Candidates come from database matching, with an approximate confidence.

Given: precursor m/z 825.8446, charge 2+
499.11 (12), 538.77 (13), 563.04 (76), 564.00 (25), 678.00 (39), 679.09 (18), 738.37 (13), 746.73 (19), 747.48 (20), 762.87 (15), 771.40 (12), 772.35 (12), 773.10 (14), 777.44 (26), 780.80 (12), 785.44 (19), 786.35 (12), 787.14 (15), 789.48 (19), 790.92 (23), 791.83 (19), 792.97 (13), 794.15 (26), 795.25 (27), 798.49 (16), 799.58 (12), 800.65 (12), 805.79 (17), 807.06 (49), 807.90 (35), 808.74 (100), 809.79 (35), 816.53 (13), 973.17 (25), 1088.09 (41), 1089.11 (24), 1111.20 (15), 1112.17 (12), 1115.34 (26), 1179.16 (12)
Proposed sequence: VEEDEEELDPSM[Oxidation]GR, uncertain
Matched peaks: 563.04 is y5 | 564.00 is y5 M+1 | 678.00 is y6 | 679.09 is y6 M+1 | 773.10 is y7-18 | 816.53 is precursor-18^2 | 973.17 is b8 | 1088.09 is b9 | 1089.11 is b9 M+1

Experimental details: Digested with trypsin. Fragmentation was done with CID. Fragment m/z values are accurate only to about 0.5.